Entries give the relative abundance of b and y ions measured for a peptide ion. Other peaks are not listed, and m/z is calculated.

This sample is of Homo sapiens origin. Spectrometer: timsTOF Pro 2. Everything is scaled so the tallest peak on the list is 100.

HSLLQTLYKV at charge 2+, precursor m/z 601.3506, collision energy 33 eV
	225.098   87 b2
	246.181   51 y2
	338.182   72 b3
	409.245   67 y3
	451.266   46 b4
	522.329   65 y4
	579.325   92 b5
	623.376   57 y5
	680.373   54 b6
	751.435   56 y6
	793.457   100 b7
	864.519   44 y7
	956.520   87 b8
	977.603   61 y8
	1064.635   69 y9
	1084.615   59 b9

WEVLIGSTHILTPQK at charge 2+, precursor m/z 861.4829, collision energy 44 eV
	316.129   74 b2
	372.224   48 y3
	415.198   25 b3
	473.272   100 y4
	528.282   28 b4
	586.356   49 y5
	641.366   19 b5
	699.440   34 y6
	785.419   61 b7
	836.499   28 y7
	886.467   46 b8
	937.547   21 y8
	1024.579   32 y9
	1081.600   19 y10
	1194.684   37 y11
	1249.694   18 b11
	1307.768   24 y12
	1406.837   27 y13

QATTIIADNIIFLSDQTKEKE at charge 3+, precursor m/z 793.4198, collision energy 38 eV
	405.198   70 y3
	482.733   50 y8²⁺
	515.282   68 b5
	634.341   80 y5
	669.351   62 y11²⁺
	782.914   59 y13²⁺
	814.430   96 b8
	875.947   83 y15²⁺
	877.426   98 y7
	928.473   44 b9
	932.489   45 y16²⁺
	964.458   57 y8
	989.031   77 y17²⁺
	1039.554   100 y18²⁺
	1090.078   58 y19²⁺
	1125.597   27 y20²⁺
	1154.642   89 b11
	1224.611   59 y10
	1337.695   76 y11

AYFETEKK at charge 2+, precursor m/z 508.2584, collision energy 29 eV
	382.176   42 b3
	404.250   43 y3
	505.298   100 y4
	634.341   57 y5
	781.409   54 y6
	944.472   51 y7

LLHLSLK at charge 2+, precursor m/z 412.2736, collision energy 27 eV
	260.197   100 y2
	347.229   87 y3
	364.234   79 b3
	460.313   90 y4
	477.318   84 b4
	564.350   46 b5
	597.372   91 y5
	677.434   94 b6
	710.456   79 y6

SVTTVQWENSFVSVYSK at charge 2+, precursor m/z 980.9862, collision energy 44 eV
	234.145   81 y2
	288.155   55 b3
	397.208   62 y3
	488.271   47 b5
	496.277   52 y4
	583.309   64 y5
	616.330   45 b6
	682.377   79 y6
	802.409   92 b7
	829.445   100 y7
	916.477   79 y8
	931.452   78 b8
	1030.520   81 y9
	1132.527   62 b10
	1159.563   58 y10
	1345.642   54 y11
	1465.696   43 b13
	1473.701   28 y12
	1673.817   44 y14

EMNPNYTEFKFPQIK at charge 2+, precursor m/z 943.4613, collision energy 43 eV
	375.133   70 b3
	485.308   33 y4
	632.377   74 y5
	1126.451   42 b9
	1300.694   53 y10
	1401.614   20 b11
	1511.789   100 y12

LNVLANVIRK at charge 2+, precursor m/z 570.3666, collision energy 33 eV
	303.214   92 y2
	327.203   74 b3
	416.298   69 y3
	440.287   48 b4
	515.366   50 y4
	625.367   39 b6
	629.409   91 y5
	700.446   100 y6
	813.531   68 y7
	912.599   37 y8
	993.620   40 b9
	1026.642   45 y9

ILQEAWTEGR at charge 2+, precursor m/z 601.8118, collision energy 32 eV
	355.234   98 b3
	361.183   71 y3
	484.277   74 b4
	648.310   59 y5
	719.347   67 y6
	848.390   100 y7
	976.448   58 y8

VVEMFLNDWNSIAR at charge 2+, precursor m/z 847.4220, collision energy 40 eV
	328.187   100 b3
	459.227   63 b4
	606.296   41 b5
	719.380   43 b6
	746.394   36 y6
	833.423   36 b7
	861.421   48 y7
	975.464   49 y8
	1088.548   41 y9
	1235.617   32 y10
	1335.604   17 b11
	1366.657   26 y11
	1495.700   25 y12